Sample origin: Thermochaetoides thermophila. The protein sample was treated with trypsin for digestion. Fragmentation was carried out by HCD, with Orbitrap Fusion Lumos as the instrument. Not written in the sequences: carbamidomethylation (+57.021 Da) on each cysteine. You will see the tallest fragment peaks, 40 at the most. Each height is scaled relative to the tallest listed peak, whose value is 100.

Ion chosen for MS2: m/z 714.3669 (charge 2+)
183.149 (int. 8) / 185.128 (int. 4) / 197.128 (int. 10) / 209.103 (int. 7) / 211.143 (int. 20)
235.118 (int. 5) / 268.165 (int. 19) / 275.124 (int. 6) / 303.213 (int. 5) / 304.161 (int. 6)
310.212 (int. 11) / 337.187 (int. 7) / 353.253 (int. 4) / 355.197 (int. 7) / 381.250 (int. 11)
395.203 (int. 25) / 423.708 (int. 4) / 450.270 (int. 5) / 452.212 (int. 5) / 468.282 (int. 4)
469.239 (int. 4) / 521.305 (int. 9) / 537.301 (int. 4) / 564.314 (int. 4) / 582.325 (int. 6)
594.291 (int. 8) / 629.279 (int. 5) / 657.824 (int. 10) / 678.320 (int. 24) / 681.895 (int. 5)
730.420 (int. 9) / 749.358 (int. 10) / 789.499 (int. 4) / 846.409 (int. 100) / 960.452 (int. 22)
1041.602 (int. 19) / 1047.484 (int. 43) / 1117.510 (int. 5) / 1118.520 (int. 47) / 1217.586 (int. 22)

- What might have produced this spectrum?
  {"LPVASNPAPADYGR": 0.99}

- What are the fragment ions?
    846.409 y8
  1118.520 y11
  1047.484 y10
  395.203 y3
  678.320 y6
  1217.586 y12
  960.452 y9
  211.143 b2
  268.165 int. PVA
  310.212 b3
  381.250 b4
  749.358 y7
  197.128 int. PV
  657.824 y13^2
  183.149 a2
  355.197 int. PVAS
  337.187 int. PAPA
  582.325 b6
  452.212 int. PAPAD
  450.270 b5-H2O
  469.239 int. PVASN
  353.253 a4
  468.282 b5
  423.708 y8^2
  564.314 b6-H2O

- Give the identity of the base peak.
  At m/z 846.409 the ion is y8, which denotes the last 8 residues (PAPADYGR), charge 1+.

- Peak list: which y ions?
  y3, y6, y7, y8, y9, y10, y11, y12 and y13.